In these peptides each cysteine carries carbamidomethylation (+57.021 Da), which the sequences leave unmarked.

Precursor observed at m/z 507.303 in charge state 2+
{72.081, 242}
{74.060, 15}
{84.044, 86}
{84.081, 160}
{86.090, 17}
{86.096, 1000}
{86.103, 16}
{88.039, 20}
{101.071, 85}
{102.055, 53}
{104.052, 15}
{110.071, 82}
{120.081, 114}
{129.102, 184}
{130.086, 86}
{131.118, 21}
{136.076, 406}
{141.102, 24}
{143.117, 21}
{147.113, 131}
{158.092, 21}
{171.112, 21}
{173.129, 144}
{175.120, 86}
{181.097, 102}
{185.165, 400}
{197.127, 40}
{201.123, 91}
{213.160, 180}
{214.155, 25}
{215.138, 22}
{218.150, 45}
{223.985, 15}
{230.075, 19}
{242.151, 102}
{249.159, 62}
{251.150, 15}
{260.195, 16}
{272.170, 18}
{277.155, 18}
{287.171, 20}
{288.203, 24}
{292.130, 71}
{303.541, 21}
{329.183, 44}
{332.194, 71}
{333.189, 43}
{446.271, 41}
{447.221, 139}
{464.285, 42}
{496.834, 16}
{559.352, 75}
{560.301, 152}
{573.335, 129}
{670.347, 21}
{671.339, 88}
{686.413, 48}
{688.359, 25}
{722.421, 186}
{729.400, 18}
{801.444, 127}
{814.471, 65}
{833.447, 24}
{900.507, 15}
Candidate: LVLQIDNAK (99%)
PTMs: none; Calculated monoisotopic mass: 1012.5917 Da; Intensity explained: 61%; Source protein: Keratin, type I cuticular Ha6 (KRT36, O76013); Protein positions: 164-172; Taxon: Homo sapiens; Precursor neutral mass: 1012.591 Da
Fragment ions: 147.11: y1, 218.15: y2, 332.19: y3, 447.22: y4, 560.30: y5, 688.36: y6, 801.44: y7, 900.51: y8, 213.16: b2, 129.10: y1-H2O, 130.09: y1-NH3, 201.12: y2-NH3, 670.35: y6-H2O, 671.34: y6-NH3, 185.17: a2, 214.16: internal-LQ-CO, 230.08: internal-DN, 242.15: internal-LQ, 72.08: imm(V), 84.04: imm(Q-NH3), 84.08: imm(K-NH3), 86.10: imm(L/I), 88.04: imm(D), 101.07: imm(Q)

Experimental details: organism=Homo sapiens. Sample conditions: material: aortic valve leaflet; extract: 4 M guanidine hydrochloride extract (core matrisome), deglycosylated. Cleavage enzyme: trypsin. For these measurements the instrument was Q Exactive HF and fragmentation was done by HCD.